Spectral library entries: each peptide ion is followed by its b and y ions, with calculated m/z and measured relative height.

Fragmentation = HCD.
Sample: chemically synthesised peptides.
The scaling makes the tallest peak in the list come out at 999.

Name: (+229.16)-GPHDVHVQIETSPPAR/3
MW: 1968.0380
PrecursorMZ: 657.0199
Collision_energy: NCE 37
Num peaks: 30
175.119 160 y1
261.155 60 b3^2
287.192 70 b1
318.669 430 b4^2
343.209 30 y3
368.203 140 b5^2
384.244 20 b2
436.732 679 b6^2
440.262 230 y4
486.267 170 b7^2
521.303 80 b3
527.294 100 y5
550.296 260 b8^2
606.838 50 b9^2
617.831 60 y11^2
628.341 230 y6
636.330 999 b4
667.365 20 y12^2
671.359 40 b10^2
735.399 559 b5
757.384 250 y7
765.399 10 b12^2
870.468 240 y8
872.458 80 b6
897.970 10 b15^2
971.526 20 b7
998.527 310 y9
1097.595 170 y10
1099.585 20 b8
1234.654 20 y11

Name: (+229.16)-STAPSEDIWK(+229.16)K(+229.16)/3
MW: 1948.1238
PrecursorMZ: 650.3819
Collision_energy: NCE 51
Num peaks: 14
317.202 829 b1
367.270 10 y2^2
376.276 649 y1
418.250 999 b2
489.287 779 b3
516.852 40 y4^2
586.340 20 b4
673.372 120 b5
733.534 110 y2
802.414 70 b6
917.441 589 b7
919.613 60 y3
1030.525 50 b8
1032.697 20 y4

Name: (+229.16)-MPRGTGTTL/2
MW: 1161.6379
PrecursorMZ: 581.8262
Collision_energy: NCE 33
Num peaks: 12
132.102 220 y1
233.150 839 y2
336.197 110 b4^2
361.211 999 b1
386.720 110 b5^2
415.231 110 b6^2
465.755 240 b7^2
516.279 879 b8^2
614.365 110 b3
772.434 30 b5
802.442 829 y8
930.503 100 b7

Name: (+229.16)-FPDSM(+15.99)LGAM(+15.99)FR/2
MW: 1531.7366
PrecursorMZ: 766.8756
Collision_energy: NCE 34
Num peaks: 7
175.119 148 y1
322.187 74 y2
377.239 999 b1
589.318 444 b3
676.350 74 b4
823.386 37 b5
1156.513 37 y10

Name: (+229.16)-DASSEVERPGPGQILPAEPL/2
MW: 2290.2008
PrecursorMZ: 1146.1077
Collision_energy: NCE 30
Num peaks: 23
132.102 43 y1
229.155 304 y2
345.197 130 b1
358.197 22 y3
416.234 43 b2
503.266 43 b3
526.287 195 y5
639.371 43 y6
719.341 65 b5
770.384 65 b13^2
818.409 65 b6
826.926 195 b14^2
883.468 521 b15^2
931.994 43 b16^2
947.452 65 b7
967.513 174 b17^2
1032.034 999 b18^2
1080.560 43 b19^2
1103.553 87 b8
1188.662 43 y12
1344.763 43 y13
1652.844 22 b14
1765.928 87 b15

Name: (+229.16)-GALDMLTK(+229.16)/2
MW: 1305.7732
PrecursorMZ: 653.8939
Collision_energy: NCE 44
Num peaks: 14
287.192 210 b1
358.229 340 b2
376.276 270 y1
471.313 130 b3
477.323 270 y2
586.340 999 b4
590.407 120 y3
717.380 320 b5
721.448 230 y4
830.464 140 b6
836.475 70 y5
931.512 40 b7
949.559 60 y6
1020.596 20 y7

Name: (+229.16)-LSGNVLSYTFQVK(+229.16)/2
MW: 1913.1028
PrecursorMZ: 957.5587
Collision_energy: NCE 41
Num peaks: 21
343.254 430 b1
376.276 659 y1
430.286 230 b2
475.344 330 y2
487.308 180 b3
601.351 999 b4
603.403 180 y3
700.419 599 b5
750.471 160 y4
813.503 360 b6
851.519 130 y5
900.535 270 b7
1014.582 70 y6
1063.599 70 b8
1101.614 90 y7
1164.646 80 b9
1214.698 40 y8
1311.715 30 b10
1313.767 10 y9
1439.773 30 b11
1571.863 10 y12